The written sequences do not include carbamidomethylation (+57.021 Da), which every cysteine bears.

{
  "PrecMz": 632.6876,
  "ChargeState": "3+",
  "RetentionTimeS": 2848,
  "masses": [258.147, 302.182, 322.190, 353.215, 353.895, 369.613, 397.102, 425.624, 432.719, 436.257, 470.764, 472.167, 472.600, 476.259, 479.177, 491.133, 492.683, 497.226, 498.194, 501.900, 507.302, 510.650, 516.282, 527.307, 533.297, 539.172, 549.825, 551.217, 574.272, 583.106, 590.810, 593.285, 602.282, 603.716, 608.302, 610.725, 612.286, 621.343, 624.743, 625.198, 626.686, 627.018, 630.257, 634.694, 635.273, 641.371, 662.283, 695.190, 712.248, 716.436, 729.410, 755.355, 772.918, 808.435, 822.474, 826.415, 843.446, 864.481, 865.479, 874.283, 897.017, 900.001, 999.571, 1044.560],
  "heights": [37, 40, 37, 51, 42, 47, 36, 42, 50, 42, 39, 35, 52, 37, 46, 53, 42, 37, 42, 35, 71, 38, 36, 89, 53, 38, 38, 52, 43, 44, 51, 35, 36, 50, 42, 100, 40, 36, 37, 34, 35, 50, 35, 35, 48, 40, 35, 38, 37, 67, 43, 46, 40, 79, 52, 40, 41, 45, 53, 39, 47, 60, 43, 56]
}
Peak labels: 533.30 is y4 | 729.41 is y6 +PV | 843.45 is y7 +N | 590.81 is y10^2 +HSL | 864.48 is y15^2 | 900.00 is y16^2 +A | 353.22 is b4 | 302.18 is b6^2 +HL | 716.44 is b7 +I | 470.76 is b9^2 +HS | 527.31 is b10^2 +L | 258.15 is y2-H2O | 826.42 is y7-NH3 | 626.69 is parent-H2O^3 | 627.02 is parent-NH3^3
Candidates:
1) PAIAHLIHSLNPVKEEK (0.99)
Mods: none; Molecular formula: C86H142N24O24; Theoretical neutral mass: 1895.0629 Da; Explained intensity: 26%; Backbone bonds with an ion: 9 of 16; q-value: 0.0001; Neutral mass: 1895.041 Da

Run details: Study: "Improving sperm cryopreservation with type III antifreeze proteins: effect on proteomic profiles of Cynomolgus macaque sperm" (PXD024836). Recorded for this sample: organism: Macaca fascicularis; material: sperm. Peptides were generated by digestion with trypsin. The mass spectrometer used for acquisition was timsTOF Pro.